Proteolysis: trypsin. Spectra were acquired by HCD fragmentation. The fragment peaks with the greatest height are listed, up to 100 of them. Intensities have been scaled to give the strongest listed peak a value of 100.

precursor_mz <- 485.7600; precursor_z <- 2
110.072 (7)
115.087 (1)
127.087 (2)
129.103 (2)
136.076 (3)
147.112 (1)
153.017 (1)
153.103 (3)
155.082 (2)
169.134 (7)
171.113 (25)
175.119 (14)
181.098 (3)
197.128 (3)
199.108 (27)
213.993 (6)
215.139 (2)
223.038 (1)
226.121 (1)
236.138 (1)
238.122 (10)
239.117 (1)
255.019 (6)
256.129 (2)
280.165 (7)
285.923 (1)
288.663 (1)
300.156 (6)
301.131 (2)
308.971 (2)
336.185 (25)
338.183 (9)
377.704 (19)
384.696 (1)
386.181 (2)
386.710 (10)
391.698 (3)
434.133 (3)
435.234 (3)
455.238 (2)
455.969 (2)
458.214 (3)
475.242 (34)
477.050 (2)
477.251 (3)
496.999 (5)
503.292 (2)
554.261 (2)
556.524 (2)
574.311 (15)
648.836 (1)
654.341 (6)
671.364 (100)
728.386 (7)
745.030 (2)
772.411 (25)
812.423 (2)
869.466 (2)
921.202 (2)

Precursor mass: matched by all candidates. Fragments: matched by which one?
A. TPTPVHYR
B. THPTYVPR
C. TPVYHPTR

Which one? A, TPTPVHYR.

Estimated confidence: 0.99
Fragment assignments: 110.07 -> H immonium; 136.08 -> Y immonium; 169.13 -> internal-PV-CO; 171.11 -> a2+; 175.12 -> y1+; 181.10 -> b2-H2O+; 197.13 -> internal-PV; 199.11 -> b2+; 300.16 -> b3+; 301.13 -> internal-HY; 336.19 -> y5++; 338.18 -> y2+; 377.70 -> y6-H2O++; 386.71 -> y6++; 435.23 -> y7++; 458.21 -> y3-NH3+; 475.24 -> y3+; 477.25 -> prec-NH3++; 574.31 -> y4+; 654.34 -> y5-NH3+; 671.36 -> y5+; 772.41 -> y6+; 869.47 -> y7+